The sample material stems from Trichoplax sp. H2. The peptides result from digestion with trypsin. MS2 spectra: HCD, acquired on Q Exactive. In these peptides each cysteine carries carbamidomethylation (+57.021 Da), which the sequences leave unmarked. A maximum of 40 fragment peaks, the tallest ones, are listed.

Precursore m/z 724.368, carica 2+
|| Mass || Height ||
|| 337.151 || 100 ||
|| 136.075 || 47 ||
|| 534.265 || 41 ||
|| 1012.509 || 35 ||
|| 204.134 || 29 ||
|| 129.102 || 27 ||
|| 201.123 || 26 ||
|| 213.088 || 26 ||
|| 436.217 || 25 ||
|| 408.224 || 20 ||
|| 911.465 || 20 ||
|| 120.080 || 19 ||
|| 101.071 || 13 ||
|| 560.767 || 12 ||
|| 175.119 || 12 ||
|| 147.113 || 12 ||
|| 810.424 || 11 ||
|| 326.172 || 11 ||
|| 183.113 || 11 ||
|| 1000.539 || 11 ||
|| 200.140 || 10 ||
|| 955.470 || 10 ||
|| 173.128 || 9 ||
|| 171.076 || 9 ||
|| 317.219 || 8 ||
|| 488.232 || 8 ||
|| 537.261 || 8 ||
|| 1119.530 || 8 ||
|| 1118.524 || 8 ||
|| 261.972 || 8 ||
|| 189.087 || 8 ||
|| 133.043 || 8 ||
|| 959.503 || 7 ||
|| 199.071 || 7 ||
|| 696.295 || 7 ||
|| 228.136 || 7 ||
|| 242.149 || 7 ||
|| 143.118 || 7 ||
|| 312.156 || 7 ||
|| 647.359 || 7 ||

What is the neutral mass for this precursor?
Evaluating 2 × (m/z − 1.00728) gives 1446.721 Da.

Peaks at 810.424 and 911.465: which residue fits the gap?
A residue mass of 101.048, that of threonine (T), matches the observed gap of 101.041.

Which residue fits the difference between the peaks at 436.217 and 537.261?
That is a gap of 101.044, so it matches threonine (T) (residue mass 101.048).

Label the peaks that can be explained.
- 101.071: immonium Q
- 129.102: y1-H2O
- 133.043: immonium C(cam)
- 136.075: immonium Y
- 147.113: y1
- 173.128: int VT-CO
- 183.113: int VT-H2O
- 200.140: int QV-CO
- 201.123: int VT
- 204.134: y2
- 228.136: int QV
- 317.219: y3
- 337.151: b3
- 408.224: a4
- 436.217: b4
- 534.265: y5
- 537.261: b5
- 647.359: y6
- 810.424: y7
- 911.465: y8
- 1012.509: y9

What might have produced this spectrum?
  [-17.0265]-QPQVTTYIGCIGK [secure, 99%]

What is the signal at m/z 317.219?
m/z: 317.219 | Ion: y3 | Description: the last 3 residues (IGK), charge 1+

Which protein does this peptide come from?
Adenosine kinase (TRIADDRAFT_50549, B3S1W1, Trichoplax adhaerens), residues 81 to 93.

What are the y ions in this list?
y1, y2, y3, y5, y6, y7, y8 and y9.

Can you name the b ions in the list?
b3, b4 and b5.